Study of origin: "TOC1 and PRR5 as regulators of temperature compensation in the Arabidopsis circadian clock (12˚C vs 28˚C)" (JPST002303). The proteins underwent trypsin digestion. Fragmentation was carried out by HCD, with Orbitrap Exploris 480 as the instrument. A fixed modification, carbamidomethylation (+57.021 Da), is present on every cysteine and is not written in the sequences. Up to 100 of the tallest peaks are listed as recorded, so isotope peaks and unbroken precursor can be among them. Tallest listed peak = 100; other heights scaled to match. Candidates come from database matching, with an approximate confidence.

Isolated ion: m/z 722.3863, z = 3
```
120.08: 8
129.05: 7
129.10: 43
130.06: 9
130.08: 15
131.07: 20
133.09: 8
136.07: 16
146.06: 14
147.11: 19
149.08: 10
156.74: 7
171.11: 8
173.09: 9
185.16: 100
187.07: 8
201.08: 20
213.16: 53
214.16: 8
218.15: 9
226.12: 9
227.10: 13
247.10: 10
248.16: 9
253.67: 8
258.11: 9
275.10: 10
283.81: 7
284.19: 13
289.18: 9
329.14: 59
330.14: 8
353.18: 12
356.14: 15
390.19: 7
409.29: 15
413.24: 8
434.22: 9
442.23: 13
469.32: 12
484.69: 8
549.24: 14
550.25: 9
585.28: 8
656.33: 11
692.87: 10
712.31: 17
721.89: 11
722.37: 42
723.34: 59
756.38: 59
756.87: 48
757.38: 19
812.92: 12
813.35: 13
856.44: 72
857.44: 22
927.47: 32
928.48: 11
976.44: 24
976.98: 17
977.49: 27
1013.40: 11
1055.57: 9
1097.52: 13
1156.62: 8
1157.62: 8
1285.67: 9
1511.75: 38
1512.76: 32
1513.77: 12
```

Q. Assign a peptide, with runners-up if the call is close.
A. IVAEQLPEETKAPQNLDAAK
Conf.: almost certain
Runners-up: none close

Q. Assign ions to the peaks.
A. 185.16 is a2; 856.44 is y8; 329.14 is int(AEQ); 756.38 is y14++; 213.16 is b2; 756.87 is y14++ isotope; 129.10 is y1-H2O; 1511.75 is y14; 927.47 is y9; 1512.76 is y14 isotope; 977.49 is y18++ isotope; 857.44 is y8 isotope; 201.08 is int(AE); 147.11 is y1; 976.98 is y18++; 356.14 is int(PEE); 130.08 is y1-NH3; 227.10 is int(PE); 442.23 is int(AEQL); 284.19 is b3; 812.92 is y15++; 1513.77 is y14 2nd isotope; 928.48 is y9 isotope; 173.09 is int(AE-CO); 226.12 is int(PQ); 1055.57 is y10; 289.18 is y3; 258.11 is int(EQ); 1285.67 is y12; 218.15 is y2; 413.24 is b4; 585.28 is int(PEETK); 171.11 is int(VA); 1157.62 is y11 isotope; 187.07 is int(DA); 330.14 is int(AEQ) isotope; 1156.62 is y11